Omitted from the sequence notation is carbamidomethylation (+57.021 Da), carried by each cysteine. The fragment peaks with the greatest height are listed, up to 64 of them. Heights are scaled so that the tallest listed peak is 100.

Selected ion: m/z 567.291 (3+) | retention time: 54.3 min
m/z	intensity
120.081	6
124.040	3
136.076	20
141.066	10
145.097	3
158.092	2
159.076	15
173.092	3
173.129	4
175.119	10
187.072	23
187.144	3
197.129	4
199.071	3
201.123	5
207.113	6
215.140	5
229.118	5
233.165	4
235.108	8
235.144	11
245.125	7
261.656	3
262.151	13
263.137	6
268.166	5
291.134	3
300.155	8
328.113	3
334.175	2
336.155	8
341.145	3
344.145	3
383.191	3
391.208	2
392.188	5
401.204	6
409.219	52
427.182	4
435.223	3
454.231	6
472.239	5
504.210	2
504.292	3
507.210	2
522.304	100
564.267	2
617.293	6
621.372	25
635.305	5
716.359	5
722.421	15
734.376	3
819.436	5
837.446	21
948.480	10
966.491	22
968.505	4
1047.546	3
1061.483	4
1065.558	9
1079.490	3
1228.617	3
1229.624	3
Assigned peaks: 120.081 [F immonium], 136.076 [Y immonium], 145.097 [internal-TA-CO], 158.092 [y1-NH3], 159.076 [a2], 173.092 [internal-TA], 173.129 [internal-TV-CO], 175.119 [y1], 187.072 [b2], 187.144 [internal-LT-CO], 197.129 [internal-LT-H2O], 201.123 [internal-TV], 207.113 [internal-AY-CO], 215.140 [internal-LT], 229.118 [internal-VE], 235.108 [internal-AY], 235.144 [internal-YV-CO], 245.125 [y2-NH3], 261.656 [y4(2+)], 262.151 [y2], 263.137 [internal-YV], 300.155 [b3], 334.175 [internal-AYV], 336.155 [internal-TAY], 344.145 [internal-VED], 383.191 [b4-H2O], 391.208 [y3-H2O], 401.204 [b4], 409.219 [y3], 435.223 [internal-TAYV], 454.231 [b5-H2O], 472.239 [b5], 504.292 [y4-H2O], 507.210 [internal-YVED], 522.304 [y4], 617.293 [b6-H2O], 621.372 [y5], 635.305 [b6], 716.359 [b7-H2O], 722.421 [y6], 734.376 [b7], 819.436 [y7-H2O], 837.446 [y7], 948.480 [y8-H2O], 966.491 [y8], 1047.546 [y9-H2O], 1061.483 [b10-H2O], 1065.558 [y9], 1079.490 [b10], 1228.617 [y10], 1229.624 [y10 iso1]
Candidates: {"GELTAYVEDTVLFSR": "99%"}
Mods: none
Monoisotopic mass: 1698.8465 Da
Matched intensity: 91%
Bonds covered: 13 of 14
Protein match: Rho guanine nucleotide exchange factor 26 (ARHGEF26, Q96DR7)
Position in protein: 660-674
Species: Homo sapiens
Observed mass: 1698.851 Da
Stretches of unproven order: G1-E2

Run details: Species of origin: Homo sapiens. Proteins were subjected to digestion with trypsin. Which fragmentation method? HCD.